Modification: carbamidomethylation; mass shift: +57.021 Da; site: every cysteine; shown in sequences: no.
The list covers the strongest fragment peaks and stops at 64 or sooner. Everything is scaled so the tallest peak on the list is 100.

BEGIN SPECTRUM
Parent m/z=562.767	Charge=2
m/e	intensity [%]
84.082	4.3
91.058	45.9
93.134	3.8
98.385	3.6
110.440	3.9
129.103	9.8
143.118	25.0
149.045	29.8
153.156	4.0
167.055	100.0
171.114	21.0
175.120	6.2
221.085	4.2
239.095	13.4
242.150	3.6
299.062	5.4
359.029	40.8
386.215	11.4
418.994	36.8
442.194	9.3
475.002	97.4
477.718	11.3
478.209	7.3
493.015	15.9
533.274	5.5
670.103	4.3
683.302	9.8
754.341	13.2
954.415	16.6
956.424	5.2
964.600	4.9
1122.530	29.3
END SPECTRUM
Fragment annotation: [(143.12, "a2"), (171.11, "b2"), (175.12, "y1"), (242.15, "b3"), (386.22, "y3"), (442.19, "y7++"), (477.72, "y8++"), (683.30, "y5"), (754.34, "y6"), (954.42, "y8")]
Leading candidate: AVAEACHPNR
How sure: 99%
Formula: C45H73N17O15S; Theoretical neutral mass: 1123.5193 Da; Intensity explained: 21%; Protein match: tRNA 5-methylaminomethyl-2-thiouridine biosynthesis bifunctional protein MnmC (mnmC, Q9HYF0); Position in protein: 633-642; Measured neutral mass: 1123.519 Da; Order not fixed by the main ion series: A1-V2, C6-H7, P8-N9

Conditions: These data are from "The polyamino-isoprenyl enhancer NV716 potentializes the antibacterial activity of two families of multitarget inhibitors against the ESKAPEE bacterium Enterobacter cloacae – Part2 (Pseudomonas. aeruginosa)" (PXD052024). Organism: Pseudomonas aeruginosa BWHPSA046. Target proteins of the cyclophostin/cyclipostin analog inhibitor probe CyC32yne were captured from a total lysate of Pseudomonas aeruginosa PAO1 by click-chemistry activity-based protein profiling. Probe-treated lysate was compared with a DMSO control lysate by label-free proteomics. Experimental condition: strain: PAO1; material: total cell lysate; extract: streptavidin enrichment of desthiobiotin-clicked proteins. For digestion, trypsin was used. Instrument = Q Exactive Plus. The peak lists were processed by MaxQuant, which moves fragments of known charge to their 1+ m/z.